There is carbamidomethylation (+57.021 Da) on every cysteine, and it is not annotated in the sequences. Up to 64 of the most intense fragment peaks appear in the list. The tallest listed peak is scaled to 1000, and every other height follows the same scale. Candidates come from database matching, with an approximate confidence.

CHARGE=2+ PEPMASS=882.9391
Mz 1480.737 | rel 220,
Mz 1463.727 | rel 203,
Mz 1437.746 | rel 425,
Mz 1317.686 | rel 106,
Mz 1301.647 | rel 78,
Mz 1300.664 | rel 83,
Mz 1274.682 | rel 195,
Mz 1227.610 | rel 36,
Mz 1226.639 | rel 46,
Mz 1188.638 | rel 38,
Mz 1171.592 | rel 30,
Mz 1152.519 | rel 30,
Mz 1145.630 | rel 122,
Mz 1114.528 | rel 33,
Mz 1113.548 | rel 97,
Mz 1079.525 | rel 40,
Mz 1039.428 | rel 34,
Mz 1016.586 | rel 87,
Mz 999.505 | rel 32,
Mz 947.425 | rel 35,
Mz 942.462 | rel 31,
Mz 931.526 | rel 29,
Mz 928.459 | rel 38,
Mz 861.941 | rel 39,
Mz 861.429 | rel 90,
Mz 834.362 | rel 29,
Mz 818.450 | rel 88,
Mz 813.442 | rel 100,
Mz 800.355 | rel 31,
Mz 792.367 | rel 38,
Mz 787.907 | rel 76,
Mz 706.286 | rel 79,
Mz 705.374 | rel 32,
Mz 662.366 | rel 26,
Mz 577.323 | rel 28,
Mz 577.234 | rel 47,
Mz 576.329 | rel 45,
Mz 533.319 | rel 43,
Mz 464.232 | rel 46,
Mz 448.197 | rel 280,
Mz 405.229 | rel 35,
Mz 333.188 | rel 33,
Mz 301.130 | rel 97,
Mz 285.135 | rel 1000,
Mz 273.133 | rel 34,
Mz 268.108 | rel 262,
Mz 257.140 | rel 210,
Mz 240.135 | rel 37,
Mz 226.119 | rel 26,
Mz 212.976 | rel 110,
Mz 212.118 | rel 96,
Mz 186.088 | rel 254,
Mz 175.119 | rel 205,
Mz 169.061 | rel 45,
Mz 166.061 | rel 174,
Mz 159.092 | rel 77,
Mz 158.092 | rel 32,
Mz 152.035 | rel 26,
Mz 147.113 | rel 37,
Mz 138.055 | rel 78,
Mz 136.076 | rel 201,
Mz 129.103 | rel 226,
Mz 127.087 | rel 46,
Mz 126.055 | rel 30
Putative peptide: FHYEEQLLEK[Carbamyl]MVR (prob. 85%)
Calculated mass: 1763.8665 Da
Precursor error: -1.6 ppm
Matched intensity: 48%
Bond coverage: 10 of 12
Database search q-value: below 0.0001
Stretches of unproven order: F1-H2, M11-V12
Ions assigned: 136.08 [imm Y] | 158.09 [y1-NH3] | 175.12 [y1] | 257.14 [a2] | 273.13 [int. HY-CO] | 285.14 [b2] | 301.13 [int. HY] | 405.23 [y3] | 448.20 [b3] | 576.33 [y4] | 577.23 [b4] | 705.37 [y5] | 706.29 [b5] | 818.45 [y6] | 931.53 [y7] | 947.43 [b7] | 1171.59 [y9-NH3] | 1188.64 [y9] | 1300.66 [y10-NH3] | 1317.69 [y10] | 1463.73 [y11-NH3] | 1480.74 [y11]

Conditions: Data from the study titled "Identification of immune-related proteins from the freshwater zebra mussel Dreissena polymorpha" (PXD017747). Taxonomy: Dreissena polymorpha. Digestion protease: trypsin. Acquisition was done on Q Exactive HF.